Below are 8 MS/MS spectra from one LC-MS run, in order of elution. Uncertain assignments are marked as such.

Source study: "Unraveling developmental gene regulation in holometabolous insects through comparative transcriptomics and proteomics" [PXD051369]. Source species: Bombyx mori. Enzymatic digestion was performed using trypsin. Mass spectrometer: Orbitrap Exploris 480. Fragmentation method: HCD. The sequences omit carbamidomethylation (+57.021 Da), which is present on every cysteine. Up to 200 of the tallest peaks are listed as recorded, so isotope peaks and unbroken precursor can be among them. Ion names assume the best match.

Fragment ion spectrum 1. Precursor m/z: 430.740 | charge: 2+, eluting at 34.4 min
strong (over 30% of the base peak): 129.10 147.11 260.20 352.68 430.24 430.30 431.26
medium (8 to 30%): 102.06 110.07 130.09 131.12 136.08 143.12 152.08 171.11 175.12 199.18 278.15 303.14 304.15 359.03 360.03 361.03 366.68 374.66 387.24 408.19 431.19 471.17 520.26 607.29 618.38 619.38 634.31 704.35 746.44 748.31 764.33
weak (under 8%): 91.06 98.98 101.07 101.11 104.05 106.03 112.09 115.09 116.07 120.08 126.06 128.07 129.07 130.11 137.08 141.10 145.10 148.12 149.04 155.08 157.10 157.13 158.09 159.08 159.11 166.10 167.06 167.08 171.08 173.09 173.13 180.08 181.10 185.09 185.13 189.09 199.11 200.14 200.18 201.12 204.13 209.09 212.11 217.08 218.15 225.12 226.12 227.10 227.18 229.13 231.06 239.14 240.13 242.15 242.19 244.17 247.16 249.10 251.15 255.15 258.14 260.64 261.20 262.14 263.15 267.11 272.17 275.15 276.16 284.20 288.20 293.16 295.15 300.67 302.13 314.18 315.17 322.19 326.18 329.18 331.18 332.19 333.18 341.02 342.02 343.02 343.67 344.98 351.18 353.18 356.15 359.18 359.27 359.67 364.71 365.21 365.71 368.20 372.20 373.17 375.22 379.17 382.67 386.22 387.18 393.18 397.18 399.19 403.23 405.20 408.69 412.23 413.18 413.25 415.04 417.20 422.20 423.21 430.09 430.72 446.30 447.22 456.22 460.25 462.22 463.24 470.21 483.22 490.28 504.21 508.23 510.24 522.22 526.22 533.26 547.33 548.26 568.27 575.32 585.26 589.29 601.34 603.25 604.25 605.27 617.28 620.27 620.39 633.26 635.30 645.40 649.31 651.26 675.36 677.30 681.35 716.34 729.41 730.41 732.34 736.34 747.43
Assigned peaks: 147.11 (y1 +K), 262.14 (y2 +D), 333.18 (y3 +A), 462.22 (y4 +E), 533.26 (y5 +A), 634.31 (y6 +T), 227.18 (b2 +LI), 129.10 (y1-H2O), 130.09 (y1-NH3), 315.17 (y3-H2O), 617.28 (y6-NH3), 199.18 (a2), 101.11 (imm K), 102.06 (imm E), 130.11 (y1-H2O M+1), 148.12 (y1 M+1), 200.18 (a2 M+1)
ID: LITAEADK [0.75] or none of these [0.25]

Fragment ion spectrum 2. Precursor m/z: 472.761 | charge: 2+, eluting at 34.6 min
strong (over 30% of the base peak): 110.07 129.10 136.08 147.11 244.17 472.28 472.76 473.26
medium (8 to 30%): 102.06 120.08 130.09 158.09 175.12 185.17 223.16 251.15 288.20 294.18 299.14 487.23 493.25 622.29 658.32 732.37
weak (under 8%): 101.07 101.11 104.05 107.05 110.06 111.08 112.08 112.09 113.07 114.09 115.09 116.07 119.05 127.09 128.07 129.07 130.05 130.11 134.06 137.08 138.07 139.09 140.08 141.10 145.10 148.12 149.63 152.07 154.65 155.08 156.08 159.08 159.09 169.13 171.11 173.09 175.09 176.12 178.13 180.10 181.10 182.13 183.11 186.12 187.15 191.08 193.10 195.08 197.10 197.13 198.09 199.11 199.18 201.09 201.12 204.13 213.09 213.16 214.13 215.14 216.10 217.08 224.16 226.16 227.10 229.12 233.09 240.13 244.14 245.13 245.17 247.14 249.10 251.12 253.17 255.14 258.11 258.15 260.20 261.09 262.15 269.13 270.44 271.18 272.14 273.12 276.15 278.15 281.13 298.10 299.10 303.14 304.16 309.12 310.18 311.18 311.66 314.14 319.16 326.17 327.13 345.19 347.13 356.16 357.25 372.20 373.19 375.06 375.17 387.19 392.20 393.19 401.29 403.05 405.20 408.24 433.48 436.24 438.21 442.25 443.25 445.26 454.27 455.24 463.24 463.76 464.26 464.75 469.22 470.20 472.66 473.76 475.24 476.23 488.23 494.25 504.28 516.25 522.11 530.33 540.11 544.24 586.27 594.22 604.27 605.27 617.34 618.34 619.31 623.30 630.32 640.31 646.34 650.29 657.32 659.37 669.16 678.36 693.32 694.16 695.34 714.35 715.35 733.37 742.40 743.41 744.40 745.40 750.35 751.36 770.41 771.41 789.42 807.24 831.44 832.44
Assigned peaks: 175.12 (y1 +R), 288.20 (y2 +L), 401.29 (y3 +L), 530.33 (y4 +E), 659.37 (y5 +E), 408.24 (y6^2 +R), 544.24 (b4), 657.32 (b5 +L), 770.41 (b6 +L), 158.09 (y1-NH3), 271.18 (y2-NH3), 269.13 (b2-NH3), 102.06 (a1), 463.76 (p-H2O^2), 472.76 (p^2), 112.09 (imm R-NH3), 176.12 (y1 M+1), 464.26 (p-H2O^2 M+1), 771.41 (b6 M+1)
ID: EREELLR [0.60] or none of these [0.40]

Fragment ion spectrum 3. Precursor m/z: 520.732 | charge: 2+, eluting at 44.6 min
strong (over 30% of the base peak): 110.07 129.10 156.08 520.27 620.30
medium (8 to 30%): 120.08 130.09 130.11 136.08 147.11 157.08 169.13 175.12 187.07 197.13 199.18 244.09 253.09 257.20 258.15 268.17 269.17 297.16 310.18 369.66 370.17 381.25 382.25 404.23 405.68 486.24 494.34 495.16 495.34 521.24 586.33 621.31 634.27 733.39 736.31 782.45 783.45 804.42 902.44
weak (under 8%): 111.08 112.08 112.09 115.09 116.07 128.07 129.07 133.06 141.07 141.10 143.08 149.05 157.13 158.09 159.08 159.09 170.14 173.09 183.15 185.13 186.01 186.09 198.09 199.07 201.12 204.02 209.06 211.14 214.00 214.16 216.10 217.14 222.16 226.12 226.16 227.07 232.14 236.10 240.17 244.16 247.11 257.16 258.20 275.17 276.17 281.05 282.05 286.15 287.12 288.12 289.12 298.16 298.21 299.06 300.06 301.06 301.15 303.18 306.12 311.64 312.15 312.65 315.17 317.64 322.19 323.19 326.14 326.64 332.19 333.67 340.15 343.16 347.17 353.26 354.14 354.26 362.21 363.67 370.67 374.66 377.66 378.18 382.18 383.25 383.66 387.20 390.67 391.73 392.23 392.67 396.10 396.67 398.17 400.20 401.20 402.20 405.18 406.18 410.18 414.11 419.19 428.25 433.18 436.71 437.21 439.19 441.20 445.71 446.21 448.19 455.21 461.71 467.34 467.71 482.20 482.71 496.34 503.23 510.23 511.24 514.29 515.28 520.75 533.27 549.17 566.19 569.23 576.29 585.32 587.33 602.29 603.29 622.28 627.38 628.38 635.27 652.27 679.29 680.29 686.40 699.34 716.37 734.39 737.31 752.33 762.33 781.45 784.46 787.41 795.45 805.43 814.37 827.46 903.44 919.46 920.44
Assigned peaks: none
ID: unidentified

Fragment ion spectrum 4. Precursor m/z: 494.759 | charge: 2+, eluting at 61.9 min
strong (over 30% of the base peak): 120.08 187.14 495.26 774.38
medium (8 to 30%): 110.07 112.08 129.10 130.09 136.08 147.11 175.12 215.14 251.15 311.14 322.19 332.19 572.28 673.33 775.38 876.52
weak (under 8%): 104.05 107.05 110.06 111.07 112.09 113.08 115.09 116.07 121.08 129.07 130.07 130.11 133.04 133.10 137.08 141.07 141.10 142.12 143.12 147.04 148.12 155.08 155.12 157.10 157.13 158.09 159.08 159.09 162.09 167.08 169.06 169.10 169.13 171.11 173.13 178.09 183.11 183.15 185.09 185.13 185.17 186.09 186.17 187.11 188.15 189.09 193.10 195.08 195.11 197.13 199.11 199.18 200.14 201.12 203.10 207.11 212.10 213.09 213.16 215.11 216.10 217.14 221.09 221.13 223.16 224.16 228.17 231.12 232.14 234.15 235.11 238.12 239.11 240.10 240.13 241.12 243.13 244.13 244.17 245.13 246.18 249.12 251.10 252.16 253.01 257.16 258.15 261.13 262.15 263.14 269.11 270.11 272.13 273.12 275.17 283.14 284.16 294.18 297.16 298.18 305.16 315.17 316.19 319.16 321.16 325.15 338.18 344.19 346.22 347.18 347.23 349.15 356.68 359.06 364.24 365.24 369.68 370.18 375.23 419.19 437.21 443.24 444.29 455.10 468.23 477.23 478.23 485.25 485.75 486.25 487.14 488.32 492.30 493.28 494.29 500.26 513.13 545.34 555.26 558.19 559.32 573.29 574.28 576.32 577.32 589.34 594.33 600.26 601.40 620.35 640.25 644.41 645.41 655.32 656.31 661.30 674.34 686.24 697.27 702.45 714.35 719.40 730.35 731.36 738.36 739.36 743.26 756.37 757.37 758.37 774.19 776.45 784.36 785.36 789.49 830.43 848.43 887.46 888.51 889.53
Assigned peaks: 175.12 (y1 +R), 338.18 (y2 +Y), 485.25 (y3 +F), 572.28 (y4 +S), 673.33 (y5 +T), 774.38 (y6 +T), 887.46 (y7 +L), 215.14 (b2 +TL), 316.19 (b3 +T), 158.09 (y1-NH3), 321.16 (y2-NH3), 468.23 (y3-NH3), 555.26 (y4-NH3), 655.32 (y5-H2O), 656.31 (y5-NH3), 756.37 (y6-H2O), 197.13 (b2-H2O), 298.18 (b3-H2O), 187.14 (a2), 485.75 (p-H2O^2), 486.25 (p-NH3^2), 185.09 (int. TT-H2O), 189.09 (int. TS), 203.10 (int. TT), 207.11 (int. SF-CO), 235.11 (int. SF), 112.09 (imm R-NH3), 120.08 (imm F), 136.08 (imm Y), 121.08 (imm F M+1), 137.08 (imm Y M+1), 188.15 (a2 M+1), 573.29 (y4 M+1), 674.34 (y5 M+1), 757.37 (y6-H2O M+1), 758.37 (y6-H2O M+2), 775.38 (y6 M+1)
ID: TLTTSFYR [0.50] or none of these [0.50]
Likely co-fragmented peptide: ISSTLIVTR (2+, m/z 495.30): 201.12 (b2), 488.32 (y4), 601.40 (y5), 789.49 (y7), 876.52 (y8)

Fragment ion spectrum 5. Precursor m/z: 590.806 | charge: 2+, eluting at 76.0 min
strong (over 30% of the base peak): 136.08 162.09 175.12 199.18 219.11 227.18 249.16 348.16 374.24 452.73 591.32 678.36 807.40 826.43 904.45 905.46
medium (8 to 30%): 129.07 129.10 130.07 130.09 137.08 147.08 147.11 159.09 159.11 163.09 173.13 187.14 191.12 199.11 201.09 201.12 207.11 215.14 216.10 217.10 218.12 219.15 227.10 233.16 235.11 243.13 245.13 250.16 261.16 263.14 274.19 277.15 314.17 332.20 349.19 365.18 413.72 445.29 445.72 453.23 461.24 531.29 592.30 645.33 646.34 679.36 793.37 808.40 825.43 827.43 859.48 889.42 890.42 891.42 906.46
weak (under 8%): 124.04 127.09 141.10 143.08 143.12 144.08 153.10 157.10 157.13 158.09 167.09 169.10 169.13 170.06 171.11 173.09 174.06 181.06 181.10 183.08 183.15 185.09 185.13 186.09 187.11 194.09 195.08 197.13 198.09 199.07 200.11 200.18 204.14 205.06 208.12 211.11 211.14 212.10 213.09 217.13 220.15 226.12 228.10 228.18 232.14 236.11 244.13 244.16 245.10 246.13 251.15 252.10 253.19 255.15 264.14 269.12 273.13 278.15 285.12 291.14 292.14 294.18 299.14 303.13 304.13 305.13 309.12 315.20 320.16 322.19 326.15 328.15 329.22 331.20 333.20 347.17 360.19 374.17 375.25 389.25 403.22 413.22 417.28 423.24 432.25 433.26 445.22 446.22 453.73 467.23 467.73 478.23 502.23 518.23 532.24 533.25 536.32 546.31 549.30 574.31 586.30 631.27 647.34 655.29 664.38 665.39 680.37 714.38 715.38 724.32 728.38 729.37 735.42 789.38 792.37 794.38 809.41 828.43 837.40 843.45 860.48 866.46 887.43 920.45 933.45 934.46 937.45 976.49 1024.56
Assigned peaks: 175.12 (y1 +R), 274.19 (y2 +V), 531.29 (y4 +QE), 678.36 (y5 +F), 807.40 (y6 +E), 904.45 (y7 +P), 452.73 (y7^2), 277.15 (b2 +YL), 158.09 (y1-NH3), 887.43 (y7-NH3), 249.16 (a2), 374.17 (int. PEF), 502.23 (int. PEFQ), 136.08 (imm Y), 137.08 (imm Y M+1), 250.16 (a2 M+1), 453.23 (y7^2 M+1), 453.73 (y7^2 M+2), 679.36 (y5 M+1), 680.37 (y5 M+2), 808.40 (y6 M+1), 809.41 (y6 M+2), 905.46 (y7 M+1), 906.46 (y7 M+2)
ID: YLPEFQEVR [0.90]
Mods: none
Molecular formula: C55H81N13O16
Intensity explained: 28%
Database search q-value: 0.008
Species: Bombyx mori

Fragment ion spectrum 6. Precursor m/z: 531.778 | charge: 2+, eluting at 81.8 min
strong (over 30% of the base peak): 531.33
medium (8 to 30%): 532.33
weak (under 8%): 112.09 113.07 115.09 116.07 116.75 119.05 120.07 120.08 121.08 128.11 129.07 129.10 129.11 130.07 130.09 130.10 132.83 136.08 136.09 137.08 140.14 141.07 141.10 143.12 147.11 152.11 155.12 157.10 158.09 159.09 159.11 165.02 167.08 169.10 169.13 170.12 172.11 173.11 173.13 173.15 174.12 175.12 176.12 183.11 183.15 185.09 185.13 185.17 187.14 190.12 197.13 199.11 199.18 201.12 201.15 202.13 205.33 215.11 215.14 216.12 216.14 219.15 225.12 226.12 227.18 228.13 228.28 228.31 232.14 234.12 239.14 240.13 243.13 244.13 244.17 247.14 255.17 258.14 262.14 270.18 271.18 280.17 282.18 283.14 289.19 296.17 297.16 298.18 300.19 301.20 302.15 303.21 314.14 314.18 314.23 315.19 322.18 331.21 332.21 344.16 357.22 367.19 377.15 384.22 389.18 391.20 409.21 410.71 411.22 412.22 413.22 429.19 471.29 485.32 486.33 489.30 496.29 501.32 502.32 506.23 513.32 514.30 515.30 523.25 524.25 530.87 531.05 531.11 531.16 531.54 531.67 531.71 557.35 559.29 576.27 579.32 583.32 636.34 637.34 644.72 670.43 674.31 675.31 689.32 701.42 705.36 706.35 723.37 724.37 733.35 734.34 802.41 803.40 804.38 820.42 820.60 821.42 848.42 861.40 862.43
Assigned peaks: 147.11 (y1 +K), 262.14 (y2 +D), 409.21 (y3 +F), 523.25 (y4 +N), 636.34 (y5 +L), 723.37 (y6 +S), 820.42 (y7 +P), 410.71 (y7^2), 243.13 (b2 +EL), 129.10 (y1-H2O), 130.09 (y1-NH3), 244.13 (y2-H2O), 391.20 (y3-H2O), 506.23 (y4-NH3), 705.36 (y6-H2O), 802.41 (y7-H2O), 803.40 (y7-NH3), 225.12 (b2-H2O), 215.14 (a2), 280.17 (int. LPS-H2O), 298.18 (int. LPS), 377.15 (int. NFD), 412.22 (int. PSLN), 559.29 (int. PSLNF), 674.31 (int. PSLNFD), 120.08 (imm F), 121.08 (imm F M+1), 216.14 (a2 M+1), 411.22 (y7^2 M+1), 524.25 (y4 M+1), 637.34 (y5 M+1), 675.31 (int. PSLNFD M+1), 724.37 (y6 M+1), 821.42 (y7 M+1)
ID: ELPSLNFDK [0.99]
Mods: none
Molecular formula: C48H75N11O16
Intensity explained: 15%
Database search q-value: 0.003

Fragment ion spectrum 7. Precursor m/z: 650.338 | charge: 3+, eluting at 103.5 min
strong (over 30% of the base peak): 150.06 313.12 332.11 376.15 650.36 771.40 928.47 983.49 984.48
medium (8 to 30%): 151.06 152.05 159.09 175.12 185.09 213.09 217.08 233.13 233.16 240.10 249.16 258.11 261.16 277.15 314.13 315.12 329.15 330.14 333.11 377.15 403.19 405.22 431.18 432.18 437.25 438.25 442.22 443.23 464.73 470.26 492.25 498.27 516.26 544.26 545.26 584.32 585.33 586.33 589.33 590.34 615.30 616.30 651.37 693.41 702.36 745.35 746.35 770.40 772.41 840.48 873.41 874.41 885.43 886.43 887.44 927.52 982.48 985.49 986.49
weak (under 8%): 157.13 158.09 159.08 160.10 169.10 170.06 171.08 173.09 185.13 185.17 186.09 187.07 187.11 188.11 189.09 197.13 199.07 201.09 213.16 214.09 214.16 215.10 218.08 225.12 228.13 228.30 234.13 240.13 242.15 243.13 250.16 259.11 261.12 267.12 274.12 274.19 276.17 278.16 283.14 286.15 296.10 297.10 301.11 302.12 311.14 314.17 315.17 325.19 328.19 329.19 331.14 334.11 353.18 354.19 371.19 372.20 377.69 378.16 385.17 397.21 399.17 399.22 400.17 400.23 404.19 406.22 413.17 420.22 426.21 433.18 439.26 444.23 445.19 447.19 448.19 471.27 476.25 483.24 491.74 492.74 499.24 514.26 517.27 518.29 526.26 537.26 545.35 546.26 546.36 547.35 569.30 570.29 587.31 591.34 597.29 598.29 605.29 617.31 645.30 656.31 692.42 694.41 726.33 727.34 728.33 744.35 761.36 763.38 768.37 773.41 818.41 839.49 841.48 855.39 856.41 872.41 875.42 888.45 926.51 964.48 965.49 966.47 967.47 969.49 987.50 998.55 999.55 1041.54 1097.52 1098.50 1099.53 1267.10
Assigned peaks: none
ID: no reliable match

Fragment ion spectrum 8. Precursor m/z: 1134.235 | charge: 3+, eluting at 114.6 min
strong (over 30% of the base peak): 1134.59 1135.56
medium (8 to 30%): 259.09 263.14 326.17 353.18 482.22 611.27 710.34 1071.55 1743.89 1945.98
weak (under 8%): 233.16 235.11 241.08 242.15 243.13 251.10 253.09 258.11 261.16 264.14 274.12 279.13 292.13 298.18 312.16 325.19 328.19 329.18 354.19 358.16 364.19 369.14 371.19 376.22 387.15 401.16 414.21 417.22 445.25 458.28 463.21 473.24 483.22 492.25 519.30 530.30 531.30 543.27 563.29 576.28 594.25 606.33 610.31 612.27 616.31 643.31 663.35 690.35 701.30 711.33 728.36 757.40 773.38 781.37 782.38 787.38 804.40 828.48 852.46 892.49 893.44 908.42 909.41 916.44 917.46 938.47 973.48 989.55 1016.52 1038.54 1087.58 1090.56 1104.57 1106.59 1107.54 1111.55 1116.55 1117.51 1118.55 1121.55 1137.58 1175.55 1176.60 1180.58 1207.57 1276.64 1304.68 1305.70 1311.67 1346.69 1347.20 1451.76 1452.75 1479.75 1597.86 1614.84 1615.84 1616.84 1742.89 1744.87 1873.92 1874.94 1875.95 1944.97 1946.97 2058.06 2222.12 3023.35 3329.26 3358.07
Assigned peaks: 519.30 (y5), 989.55 (y9), 1104.57 (y10 +D), 1304.68 (y12 +SI), 1451.76 (y13 +F), 1614.84 (y14 +Y), 1742.89 (y16 +GA), 1873.92 (y17 +M), 1944.97 (y18 +A), 2058.06 (y19 +L), 353.18 (b3 +(pyro)-QIQ), 482.22 (b4 +E), 611.27 (b5 +E), 710.34 (b6 +V), 781.37 (b7 +A), 1180.58 (b11), 594.25 (b5-NH3), 325.19 (a3), 242.15 (int. VAA), 329.18 (int. SIQ), 369.14 (int. QEE-H2O), 371.19 (int. IQE), 387.15 (int. QEE), 492.25 (int. SIQY), 354.19 (b3 M+1), 483.22 (b4 M+1), 612.27 (b5 M+1), 711.33 (b6 M+1), 1615.84 (y14 M+1), 1616.84 (y14 M+2), 1743.89 (y16 M+1), 1945.98 (y18 M+1)
ID: (pyro)-QIQEEVAASIQYLAMGAYFSIDTVNRPGFAK [0.99]
Mods: cyclisation to pyroglutamate on the N-terminus
Molecular formula: C154H234N38O47S
Intensity explained: 29%
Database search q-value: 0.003